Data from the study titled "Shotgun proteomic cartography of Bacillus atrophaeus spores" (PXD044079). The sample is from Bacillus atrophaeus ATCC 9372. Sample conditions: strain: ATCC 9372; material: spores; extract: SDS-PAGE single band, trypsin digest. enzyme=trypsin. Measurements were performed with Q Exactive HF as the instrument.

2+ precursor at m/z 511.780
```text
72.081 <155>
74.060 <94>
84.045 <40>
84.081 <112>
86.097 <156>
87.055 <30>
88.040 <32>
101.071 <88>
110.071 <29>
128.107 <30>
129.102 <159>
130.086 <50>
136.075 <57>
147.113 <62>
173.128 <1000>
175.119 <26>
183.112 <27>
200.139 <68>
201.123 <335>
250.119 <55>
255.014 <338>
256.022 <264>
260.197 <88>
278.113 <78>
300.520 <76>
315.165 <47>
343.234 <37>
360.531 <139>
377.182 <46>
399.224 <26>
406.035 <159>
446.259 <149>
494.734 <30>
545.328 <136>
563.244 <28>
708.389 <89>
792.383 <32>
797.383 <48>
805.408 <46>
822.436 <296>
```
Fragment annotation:
* 147.113 = y1
* 260.197 = y2
* 446.259 = y4
* 545.328 = y5
* 708.389 = y6
* 822.436 = y7
* 201.123 = b2
* 315.165 = b3
* 129.102 = y1-H2O
* 130.086 = y1-NH3
* 805.408 = y7-NH3
* 183.112 = b2-H2O
* 74.060 = a1
* 173.128 = a2
* 250.119 = internal NY-CO
* 278.113 = internal NY
* 377.182 = internal VNY
* 399.224 = internal VGEL
* 72.081 = V immonium
* 84.045 = E-H2O immonium
* 84.081 = K-NH3 immonium
* 86.097 = L/I immonium
* 87.055 = N immonium
* 136.075 = Y immonium
Suggested sequence: TVNYVGELK, probability 99%
Explained intensity: 70% | Cleavages seen: 6 of 8 | Neutral mass: 1021.545 Da | Order not shown by the fragments: T1-V2, G6-E7